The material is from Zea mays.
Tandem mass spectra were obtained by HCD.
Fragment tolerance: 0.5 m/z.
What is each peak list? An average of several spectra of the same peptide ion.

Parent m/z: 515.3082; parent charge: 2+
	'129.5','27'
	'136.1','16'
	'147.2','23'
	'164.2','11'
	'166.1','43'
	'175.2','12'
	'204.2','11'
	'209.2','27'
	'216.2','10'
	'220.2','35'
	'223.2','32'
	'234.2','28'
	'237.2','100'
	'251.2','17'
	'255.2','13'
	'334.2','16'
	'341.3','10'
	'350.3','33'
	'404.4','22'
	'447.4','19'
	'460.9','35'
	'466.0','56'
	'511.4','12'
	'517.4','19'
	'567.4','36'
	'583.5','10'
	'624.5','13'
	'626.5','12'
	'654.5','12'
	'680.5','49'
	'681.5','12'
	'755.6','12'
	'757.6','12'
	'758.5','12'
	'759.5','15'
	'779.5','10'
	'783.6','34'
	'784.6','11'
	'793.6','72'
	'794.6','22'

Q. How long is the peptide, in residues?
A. Residues: 9.

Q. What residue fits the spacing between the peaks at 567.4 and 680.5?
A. The gap is 113.1, which matches leucine or isoleucine (L/I), residue mass 113.1.

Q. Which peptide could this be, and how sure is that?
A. VHIIYGLSK
Certainty: confident

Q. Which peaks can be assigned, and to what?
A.
147.2: y1
234.2: y2
404.4: y4
567.4: y5
680.5: y6
793.6: y7
466.0: y8^2
237.2: b2
350.3: b3
626.5: b5
216.2: y2-18
209.2: a2
136.1: Y immonium
681.5: y6 iso1
794.6: y7 iso1

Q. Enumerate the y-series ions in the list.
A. y1, y2, y4, y5, y6, y7 and y8.

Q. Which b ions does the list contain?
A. b2, b3 and b5.